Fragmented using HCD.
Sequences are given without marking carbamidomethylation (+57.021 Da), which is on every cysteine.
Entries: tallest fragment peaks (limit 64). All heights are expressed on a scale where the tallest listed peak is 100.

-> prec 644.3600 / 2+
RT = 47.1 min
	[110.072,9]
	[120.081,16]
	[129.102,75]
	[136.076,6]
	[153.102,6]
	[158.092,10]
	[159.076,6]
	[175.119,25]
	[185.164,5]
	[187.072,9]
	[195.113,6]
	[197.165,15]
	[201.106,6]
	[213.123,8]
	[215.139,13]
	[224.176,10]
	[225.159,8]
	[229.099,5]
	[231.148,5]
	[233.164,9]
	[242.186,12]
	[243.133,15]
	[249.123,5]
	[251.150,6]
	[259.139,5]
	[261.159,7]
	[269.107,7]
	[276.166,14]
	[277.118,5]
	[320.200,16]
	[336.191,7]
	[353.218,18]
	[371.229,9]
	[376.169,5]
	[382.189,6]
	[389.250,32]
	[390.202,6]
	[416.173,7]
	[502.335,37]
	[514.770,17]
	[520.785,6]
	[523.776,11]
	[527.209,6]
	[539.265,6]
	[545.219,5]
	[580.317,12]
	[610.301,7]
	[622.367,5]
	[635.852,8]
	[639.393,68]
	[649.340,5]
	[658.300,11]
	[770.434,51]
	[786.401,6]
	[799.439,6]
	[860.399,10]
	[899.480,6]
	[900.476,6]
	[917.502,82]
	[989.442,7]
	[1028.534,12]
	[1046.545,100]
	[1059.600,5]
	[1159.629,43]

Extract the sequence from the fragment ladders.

The 2+ precursor ion, m/z 644.3600, has neutral mass 1286.705 Da.

The y ladder begins at 19.018 (water plus a proton) and is read from the C-terminus:
y1 175.119: +156.101 = R
y2 276.166: +101.047 = T
y3 389.250: +113.084 = L/I
y4 502.335: +113.085 = L/I
y5 639.393: +137.058 = H
y6 770.434: +131.041 = M
y7 917.502: +147.068 = F
y8 1046.545: +129.043 = E
y9 1159.629: +113.084 = L/I
Remainder from the last y ion to MH+: 128.08 = K

b series, reading in from the N-terminus, initial value a proton (1.007):
b2 242.186: +241.179 = possibly K + L/I
b3 371.229: +129.043 = E
b5 649.340: +278.111 = possibly F + M
b6 786.401: +137.061 = H
b7 899.480: +113.079 = L/I
From the last b ion to the whole peptide (MH+ - H2O): 370.22 = a gap, not read here

So the match is KLEFMHILTR, and its mass works out to 1286.717 Da. The masses do not tell L from I, so that choice is not read from the ladders.

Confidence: 90%
What each peak is: Imm-H = 110.072, Imm-F = 120.081, y1-NH3 = 158.092, y1 = 175.119, LT internal = 215.139, b2-H2O = 224.176, b2-NH3 = 225.159, b2 = 242.186, LE internal = 243.133, EF-CO internal = 249.123, HI internal = 251.150, y2-NH3 = 259.139, MH internal = 269.107, y2 = 276.166, EF internal = 277.118, y5^2 = 320.200, b3-H2O = 353.218, b3 = 371.229, MHI internal = 382.189, y3 = 389.250, LEF internal = 390.202, FMH internal = 416.173, y4 = 502.335, y8-H2O^2 = 514.770, y8^2 = 523.776, EFMH internal = 545.219, y9^2 = 580.317, y5-NH3 = 622.367, parent-NH3^2 = 635.852, y5 = 639.393, b5 = 649.340, y6 = 770.434, b6 = 786.401, b7 = 899.480, y7-NH3 = 900.476, y7 = 917.502, y8-H2O = 1028.534, y8 = 1046.545, y9 = 1159.629